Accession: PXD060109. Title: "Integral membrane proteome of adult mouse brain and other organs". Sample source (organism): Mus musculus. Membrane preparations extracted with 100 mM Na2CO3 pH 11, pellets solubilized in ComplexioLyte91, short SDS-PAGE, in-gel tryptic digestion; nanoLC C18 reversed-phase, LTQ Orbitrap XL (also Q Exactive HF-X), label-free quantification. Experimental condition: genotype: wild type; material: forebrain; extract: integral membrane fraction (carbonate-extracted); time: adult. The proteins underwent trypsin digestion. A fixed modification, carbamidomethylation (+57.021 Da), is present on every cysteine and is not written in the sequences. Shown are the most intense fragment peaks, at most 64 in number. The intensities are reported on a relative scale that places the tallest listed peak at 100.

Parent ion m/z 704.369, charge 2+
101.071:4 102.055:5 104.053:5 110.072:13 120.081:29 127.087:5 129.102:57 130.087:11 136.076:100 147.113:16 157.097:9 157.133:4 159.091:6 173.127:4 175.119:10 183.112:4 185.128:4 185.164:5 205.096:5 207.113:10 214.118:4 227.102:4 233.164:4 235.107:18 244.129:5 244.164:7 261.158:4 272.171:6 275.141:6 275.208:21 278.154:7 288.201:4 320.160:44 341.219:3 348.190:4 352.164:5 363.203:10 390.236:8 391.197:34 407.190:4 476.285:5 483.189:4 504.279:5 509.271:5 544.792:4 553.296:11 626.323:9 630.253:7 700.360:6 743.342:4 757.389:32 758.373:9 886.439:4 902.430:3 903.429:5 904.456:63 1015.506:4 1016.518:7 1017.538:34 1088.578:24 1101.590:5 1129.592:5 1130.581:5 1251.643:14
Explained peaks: 120.081 imm(F), 129.102 a2, 130.087 y1-17, 136.076 imm(Y), 147.113 y1, 157.097 b2, 157.133 AI-28 internal, 185.128 AI internal, 205.096 FG internal, 207.113 YA-28 internal, 233.164 IF-28 internal, 235.107 YA internal, 244.129 DK internal, 261.158 IF internal, 275.208 y2, 320.160 b3, 348.190 YAI internal, 352.164 FGF internal, 363.203 a4, 390.236 y3, 391.197 b4, 407.190 YDK internal, 476.285 a5, 483.189 GFYD internal, 504.279 b5, 509.271 y8(2+), 544.792 y9(2+), 553.296 y4, 626.323 y10(2+), 700.360 y5, 757.389 y6, 886.439 y7-18, 904.456 y7, 1017.538 y8, 1088.578 y9, 1251.643 y10
Putative peptide: GVYAIFGFYDKK [almost certain]
PTMs: none
Calculated mass: 1406.7234 Da
Stretches of unproven order: G1-V2